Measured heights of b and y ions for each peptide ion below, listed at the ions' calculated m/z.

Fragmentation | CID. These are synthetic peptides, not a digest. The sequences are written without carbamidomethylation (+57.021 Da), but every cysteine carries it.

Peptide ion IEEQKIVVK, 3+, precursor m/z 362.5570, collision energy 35
(147.11,57) (y1)
(173.13,5) (y3++)
(229.67,48) (y4++)
(243.13,431) (b2)
(246.18,44) (y2)
(293.72,26) (y5++)
(314.67,16) (b5++)
(345.25,134) (y3)
(371.21,9) (b6++)
(372.18,53) (b3)
(420.74,27) (b7++)
(422.27,408) (y7++)
(458.33,79) (y4)
(470.28,19) (b8++)
(486.79,999) (y8++)
(500.24,27) (b4)
(586.43,58) (y5)
(628.33,39) (b5)
(714.49,9) (y6)
(741.41,7) (b6)
(840.48,10) (b7)

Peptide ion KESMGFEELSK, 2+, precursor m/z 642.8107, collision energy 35
(234.14,93) (y2)
(258.14,83) (b2)
(267.12,3) (b5++)
(303.16,2) (y5++)
(345.18,29) (b3)
(347.23,135) (y3)
(405.18,5) (b7++)
(405.21,5) (y7++)
(469.70,18) (b8++)
(470.73,18) (y8++)
(476.22,225) (b4)
(476.27,225) (y4)
(514.24,19) (y9++)
(533.24,27) (b5)
(578.76,14) (y10++)
(605.31,113) (y5)
(680.31,75) (b6)
(752.38,106) (y6)
(809.35,489) (b7)
(809.40,489) (y7)
(938.39,212) (b8)
(940.44,188) (y8)
(1027.48,999) (y9)
(1051.48,279) (b9)
(1138.51,311) (b10)
(1156.52,862) (y10)

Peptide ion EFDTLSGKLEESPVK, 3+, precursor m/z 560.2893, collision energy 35
(172.12,1) (y3++)
(215.64,2) (y4++)
(246.18,3) (y2)
(277.12,5) (b2)
(280.16,2) (y5++)
(343.23,16) (y3)
(344.68,14) (y6++)
(392.15,3) (b3)
(401.22,33) (y7++)
(430.27,59) (y4)
(465.27,16) (y8++)
(493.78,277) (y9++)
(496.26,4) (b9++)
(537.30,999) (y10++)
(593.84,227) (y11++)
(606.28,6) (b5)
(625.30,8) (b11++)
(644.36,68) (y12++)
(688.35,83) (y6)
(693.31,7) (b6)
(701.87,132) (y13++)
(717.34,37) (b13++)
(750.33,1) (b7)
(766.88,4) (b14++)
(775.41,5) (y14++)
(801.44,19) (y7)
(878.43,1) (b8)
(929.53,1) (y8)
(986.55,1) (y9)
(991.51,1) (b9)
(1073.58,1) (y10)
(1120.55,1) (b10)

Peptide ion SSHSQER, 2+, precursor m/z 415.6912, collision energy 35
(175.07,76) (b2)
(175.12,76) (y1)
(200.08,2) (b4++)
(260.13,6) (y4++)
(264.11,39) (b5++)
(304.16,26) (y2)
(312.13,74) (b3)
(328.64,999) (b6++)
(328.66,999) (y5++)
(372.18,104) (y6++)
(399.16,74) (b4)
(432.22,63) (y3)
(519.25,340) (y4)
(527.22,26) (b5)
(656.26,113) (b6)
(656.31,113) (y5)
(743.34,1) (y6)

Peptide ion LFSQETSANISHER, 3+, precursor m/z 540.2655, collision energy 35
(175.12,3) (y1)
(261.16,126) (b2)
(304.16,5) (y2)
(321.17,2) (y5++)
(348.19,10) (b3)
(378.19,5) (y6++)
(413.71,7) (y7++)
(457.23,13) (y8++)
(476.25,5) (b4)
(507.75,39) (y9++)
(572.27,70) (y10++)
(605.29,9) (b5)
(636.30,53) (y11++)
(641.34,7) (y5)
(658.32,2) (b12++)
(679.82,999) (y12++)
(706.34,6) (b6)
(722.84,3) (b13++)
(753.35,140) (y13++)
(755.38,9) (y6)
(793.37,1) (b7)
(826.42,2) (y7)
(864.41,2) (b8)
(913.45,1) (y8)
(978.45,2) (b9)
(1014.50,1) (y9)
(1143.54,1) (y10)

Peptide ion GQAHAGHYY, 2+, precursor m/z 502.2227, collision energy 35
(182.08,84) (y1)
(186.09,96) (b2)
(233.11,2) (b5++)
(257.12,42) (b3)
(270.12,7) (y4++)
(305.63,9) (y5++)
(330.15,96) (b7++)
(345.14,399) (y2)
(374.16,90) (y6++)
(394.18,158) (b4)
(409.68,265) (y7++)
(411.69,999) (b8++)
(465.22,168) (b5)
(473.71,42) (y8++)
(482.20,46) (y3)
(522.24,23) (b6)
(539.22,107) (y4)
(610.26,138) (y5)
(659.30,537) (b7)
(747.32,179) (y6)
(818.36,140) (y7)
(822.36,59) (b8)

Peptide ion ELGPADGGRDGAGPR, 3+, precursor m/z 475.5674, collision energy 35
(165.10,2) (y3++)
(175.12,25) (y1)
(200.62,23) (y4++)
(229.13,16) (y5++)
(243.13,62) (b2)
(272.17,32) (y2)
(286.64,28) (y6++)
(300.16,15) (b3)
(329.19,286) (y3)
(364.69,60) (y7++)
(393.20,308) (y8++)
(397.21,7) (b4)
(400.23,110) (y4)
(421.71,999) (y9++)
(427.21,26) (b9++)
(457.25,404) (y5)
(479.23,298) (y10++)
(513.24,7) (b11++)
(514.75,280) (y11++)
(548.75,14) (b12++)
(563.27,219) (y12++)
(572.28,118) (y6)
(577.27,7) (b13++)
(583.27,52) (b6)
(591.78,957) (y13++)
(625.79,8) (b14++)
(640.29,63) (b7)
(648.33,25) (y14++)
(697.32,4) (b8)
(728.38,4) (y7)
(785.40,6) (y8)
(842.42,1) (y9)

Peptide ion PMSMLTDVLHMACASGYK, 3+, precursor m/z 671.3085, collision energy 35
(229.10,45) (b2)
(263.14,2) (y5++)
(310.18,6) (y2)
(316.13,33) (b3)
(343.15,3) (y6++)
(367.20,17) (y3)
(378.67,3) (y7++)
(444.19,6) (y8++)
(447.17,17) (b4)
(454.23,14) (y4)
(512.72,78) (y9++)
(525.27,17) (y5)
(560.26,28) (b5)
(563.28,68) (b10++)
(569.26,22) (y10++)
(618.80,127) (y11++)
(628.80,28) (b11++)
(661.30,9) (b6)
(664.31,8) (b12++)
(676.31,6) (y12++)
(685.30,25) (y6)
(726.83,118) (y13++)
(744.33,5) (b13++)
(756.33,82) (y7)
(776.33,38) (b7)
(779.85,23) (b14++)
(783.38,114) (y14++)
(823.36,5) (b15++)
(848.90,103) (y15++)
(851.87,10) (b16++)
(875.40,22) (b8)
(887.38,81) (y8)
(892.41,999) (y16++)
(988.48,13) (b9)
(1024.43,58) (y9)
(1125.54,3) (b10)
(1137.52,16) (y10)
(1236.59,6) (y11)
(1327.62,2) (b12)
(1351.61,2) (y12)
(1452.66,2) (y13)

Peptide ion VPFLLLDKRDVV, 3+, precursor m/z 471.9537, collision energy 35
(197.13,58) (b2)
(217.15,16) (y2)
(308.69,351) (y5++)
(332.18,3) (y3)
(344.20,12) (b3)
(366.21,12) (y6++)
(422.75,32) (y7++)
(457.28,34) (b4)
(479.29,46) (y8++)
(488.28,9) (y4)
(535.83,110) (y9++)
(570.36,24) (b5)
(599.35,53) (b10++)
(609.37,609) (y10++)
(616.38,19) (y5)
(648.89,64) (b11++)
(657.89,999) (y11++)
(683.45,21) (b6)
(731.40,12) (y6)
(798.48,68) (b7)
(844.49,7) (y7)
(926.57,1) (b8)
(957.57,2) (y8)
(1070.66,1) (y9)

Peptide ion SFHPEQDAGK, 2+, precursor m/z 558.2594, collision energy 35
(204.13,25) (y2)
(235.11,39) (b2)
(275.17,190) (y3)
(324.15,14) (y6++)
(372.17,427) (b3)
(390.20,21) (y4)
(421.18,19) (b7++)
(441.21,412) (y8++)
(485.21,15) (b9++)
(514.74,119) (y9++)
(598.26,22) (b5)
(647.30,30) (y6)
(744.35,999) (y7)
(841.35,198) (b7)
(881.41,36) (y8)
(912.38,48) (b8)
(969.41,81) (b9)

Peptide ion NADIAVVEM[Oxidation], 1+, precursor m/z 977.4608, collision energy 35
(295.10,27) (y2)
(301.11,32) (b3)
(394.16,112) (y3)
(414.20,47) (b4)
(485.24,217) (b5)
(493.23,208) (y4)
(564.27,210) (y5)
(584.30,965) (b6)
(677.35,76) (y6)
(683.37,999) (b7)
(792.38,57) (y7)
(812.41,589) (b8)
(863.42,12) (y8)

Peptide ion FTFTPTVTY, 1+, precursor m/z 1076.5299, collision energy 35
(382.20,11) (y3)
(396.19,7) (b3)
(483.24,14) (y4)
(497.24,60) (b4)
(580.30,999) (y5)
(594.29,21) (b5)
(681.35,169) (y6)
(695.34,79) (b6)
(794.41,621) (b7)
(828.41,80) (y7)
(895.46,248) (b8)
(929.46,7) (y8)